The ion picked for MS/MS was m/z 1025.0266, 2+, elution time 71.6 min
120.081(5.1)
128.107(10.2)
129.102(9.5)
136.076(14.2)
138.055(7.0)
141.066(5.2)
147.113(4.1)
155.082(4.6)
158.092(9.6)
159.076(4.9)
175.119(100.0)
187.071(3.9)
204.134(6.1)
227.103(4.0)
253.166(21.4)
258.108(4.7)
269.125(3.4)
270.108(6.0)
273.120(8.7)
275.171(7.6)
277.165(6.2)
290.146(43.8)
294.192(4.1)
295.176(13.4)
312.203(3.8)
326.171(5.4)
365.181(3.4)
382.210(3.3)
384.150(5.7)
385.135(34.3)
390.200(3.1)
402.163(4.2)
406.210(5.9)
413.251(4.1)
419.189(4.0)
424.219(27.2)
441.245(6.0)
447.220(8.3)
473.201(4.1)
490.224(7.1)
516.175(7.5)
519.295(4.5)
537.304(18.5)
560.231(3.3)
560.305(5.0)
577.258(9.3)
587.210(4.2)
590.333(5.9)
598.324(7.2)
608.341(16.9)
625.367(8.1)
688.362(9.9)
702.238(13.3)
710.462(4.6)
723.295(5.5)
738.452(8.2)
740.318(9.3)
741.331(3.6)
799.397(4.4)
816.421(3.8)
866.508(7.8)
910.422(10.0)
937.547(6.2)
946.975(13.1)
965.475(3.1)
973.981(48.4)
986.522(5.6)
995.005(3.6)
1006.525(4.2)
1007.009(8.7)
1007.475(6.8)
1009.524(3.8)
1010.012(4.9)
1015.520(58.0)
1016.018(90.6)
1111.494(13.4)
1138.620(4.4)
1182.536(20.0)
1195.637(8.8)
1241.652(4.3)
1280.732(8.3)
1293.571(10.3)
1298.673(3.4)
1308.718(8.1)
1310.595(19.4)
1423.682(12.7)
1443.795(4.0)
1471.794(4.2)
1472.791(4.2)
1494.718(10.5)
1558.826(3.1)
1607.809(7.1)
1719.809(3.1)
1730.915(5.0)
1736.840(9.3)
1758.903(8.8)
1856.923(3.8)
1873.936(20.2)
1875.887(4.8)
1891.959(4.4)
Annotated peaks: 129.102 a1, 136.076 imm. Y, 141.066 internal AS-H2O, 158.092 y1-NH3, 159.076 internal AS, 175.119 y1, 273.120 y2-NH3, 290.146 y2, 402.163 y3-NH3, 419.189 y3, 473.201 y4-NH3, 490.224 y4, 560.231 y5-NH3, 577.258 y5, 723.295 y6-NH3, 740.318 y6, 910.422 y8, 946.975 y17 2+, 1016.018 parent-H2O 2+, 1111.494 y10, 1182.536 y11, 1293.571 y12-NH3, 1310.595 y12, 1423.682 y13, 1472.791 b13, 1494.718 y14, 1607.809 y15, 1719.809 y16-NH3, 1736.840 y16, 1856.923 b17-H2O
First choice: [+43.0058]-LRELAIQASNGIYSAEDR (good, 90%)
Modified residues: carbamylation on the N-terminus
Elemental formula: C86H141N27O31
Precursor mass error: +4.9 ppm
Share of listed intensity explained: 44%
Bonds covered: 15 of 17
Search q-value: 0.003
Protein: Flagellin (TDE_1475, Q73MN3)
Taxon: Treponema denticola
Residues the ladder does not order: S9-N10, G11-I12

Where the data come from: Taxonomy: Treponema denticola ATCC 35405. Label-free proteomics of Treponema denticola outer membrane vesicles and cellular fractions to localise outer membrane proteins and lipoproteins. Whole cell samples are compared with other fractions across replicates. Experimental condition: strain: ATCC 35405. Digestion of the proteins employed trypsin. Instrument = Q Exactive.